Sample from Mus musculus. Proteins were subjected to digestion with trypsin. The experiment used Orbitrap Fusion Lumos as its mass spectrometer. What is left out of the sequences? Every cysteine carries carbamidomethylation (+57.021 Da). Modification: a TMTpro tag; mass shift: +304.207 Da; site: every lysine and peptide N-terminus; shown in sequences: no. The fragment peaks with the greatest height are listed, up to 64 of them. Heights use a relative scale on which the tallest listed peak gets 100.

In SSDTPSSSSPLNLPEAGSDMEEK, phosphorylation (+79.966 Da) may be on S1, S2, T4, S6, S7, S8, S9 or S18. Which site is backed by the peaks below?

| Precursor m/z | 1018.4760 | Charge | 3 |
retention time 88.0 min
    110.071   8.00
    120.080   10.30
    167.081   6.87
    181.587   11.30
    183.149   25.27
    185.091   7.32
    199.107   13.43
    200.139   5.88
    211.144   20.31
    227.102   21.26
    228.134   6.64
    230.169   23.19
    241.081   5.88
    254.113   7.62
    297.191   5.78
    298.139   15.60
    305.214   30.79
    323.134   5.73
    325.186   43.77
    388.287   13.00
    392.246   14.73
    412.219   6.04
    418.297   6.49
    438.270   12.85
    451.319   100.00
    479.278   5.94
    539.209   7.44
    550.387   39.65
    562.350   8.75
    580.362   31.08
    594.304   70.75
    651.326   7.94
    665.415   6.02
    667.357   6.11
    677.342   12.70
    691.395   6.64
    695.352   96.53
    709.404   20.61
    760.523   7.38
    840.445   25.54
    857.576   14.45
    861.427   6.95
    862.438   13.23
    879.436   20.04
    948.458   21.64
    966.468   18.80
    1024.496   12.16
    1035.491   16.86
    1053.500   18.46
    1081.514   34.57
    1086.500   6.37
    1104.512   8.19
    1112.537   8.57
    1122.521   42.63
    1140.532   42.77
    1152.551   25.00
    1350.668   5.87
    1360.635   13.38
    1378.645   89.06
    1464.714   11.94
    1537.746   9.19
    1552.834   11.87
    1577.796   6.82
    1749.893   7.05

The answer is S18, corresponding to SSDTPSSSSPLNLPEAGS(+79.97)DMEEK. The signal assigned to b9 at 1140.532, b12 at 1464.714 and b13 at 1577.796 is compatible with S18 and not with S9. Fits S18, not S8: b8 at 1053.500, b9 at 1140.532 and b12 at 1464.714. There is a fit between b7 at 966.468, b8 at 1053.500 and b9 at 1140.532 and S18, and none between b7 at 966.468, b8 at 1053.500 and b9 at 1140.532 and S7.

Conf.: 99%
Identified fragments: 167.081 (int PS-H2O); 183.149 (int PL-CO); 185.091 (int PS); 199.107 (int TP); 200.139 (int LN-CO); 211.144 (int PL); 227.102 (int PE); 228.134 (int LN); 298.139 (int PEA); 305.214 (cleaved tag); 325.186 (int PLN); 392.246 (b1); 412.219 (int SPLN); 438.270 (int PLNL); 451.319 (y1); 479.278 (b2); 562.350 (y2-H2O); 580.362 (y2); 594.304 (b3); 667.357 (a4); 677.342 (b4-H2O); 691.395 (y3-H2O); 695.352 (b4); 709.404 (y3); 840.445 (y4); 861.427 (b6-H2O); 879.436 (b6); 948.458 (b7-H2O); 966.468 (b7); 1024.496 (y6-H3PO4); 1035.491 (b8-H2O); 1053.500 (b8); 1081.514 (y7-H3PO4); 1112.537 (a9); 1122.521 (b9-H2O); 1140.532 (b9); 1152.551 (y8-H3PO4); 1350.668 (b11); 1378.645 (y10-H3PO4); 1464.714 (b12); 1577.796 (b13)